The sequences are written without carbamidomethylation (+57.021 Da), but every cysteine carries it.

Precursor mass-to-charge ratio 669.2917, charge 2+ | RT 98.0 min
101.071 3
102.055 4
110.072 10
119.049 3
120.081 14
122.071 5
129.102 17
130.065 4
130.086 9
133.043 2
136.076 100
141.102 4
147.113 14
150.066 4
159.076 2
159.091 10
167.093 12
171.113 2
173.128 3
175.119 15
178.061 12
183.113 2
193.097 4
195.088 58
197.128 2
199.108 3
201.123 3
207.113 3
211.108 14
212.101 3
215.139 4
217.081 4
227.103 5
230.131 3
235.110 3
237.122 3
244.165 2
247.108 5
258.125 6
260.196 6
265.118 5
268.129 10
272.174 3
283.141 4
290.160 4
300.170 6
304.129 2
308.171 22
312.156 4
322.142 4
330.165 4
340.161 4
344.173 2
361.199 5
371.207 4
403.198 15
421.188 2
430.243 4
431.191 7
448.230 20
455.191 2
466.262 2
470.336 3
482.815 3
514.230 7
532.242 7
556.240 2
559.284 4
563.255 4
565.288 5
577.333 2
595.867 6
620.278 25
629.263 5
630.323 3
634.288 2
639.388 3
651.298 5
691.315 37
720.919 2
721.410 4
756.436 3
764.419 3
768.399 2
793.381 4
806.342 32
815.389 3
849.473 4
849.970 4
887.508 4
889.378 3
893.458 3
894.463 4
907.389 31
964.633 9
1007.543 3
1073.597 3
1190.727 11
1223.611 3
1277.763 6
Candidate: LN(-nh3)GYTDAGDSWR (confidence 0.75) or anything else (confidence 0.25)
Identified fragments: 136.08: Y immonium; 691.32: y6; 806.34: y7; 907.39: y8; 620.28: y5; 448.23: y3; 175.12: y1; 403.20: a4; 211.11: b2; 268.13: b3; 159.09: W immonium; 431.19: b4; 514.23: b5-H2O; 532.24: b5; 265.12: internal YT; 247.11: internal YT-H2O; 361.20: y2; 217.08: internal TD; 193.10: b2-H2O; 322.14: internal GYT; 563.26: y4; 889.38: y8-H2O; 237.12: internal YT-CO; 183.11: a2; 344.17: y2-NH3; 304.13: internal GYT-H2O

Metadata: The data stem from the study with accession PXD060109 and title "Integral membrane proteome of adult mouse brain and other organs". Derived from Mus musculus. The sample: genotype: wild type; material: kidney; extract: integral membrane fraction (carbonate-extracted); time: adult. Proteins were cut into peptides with trypsin.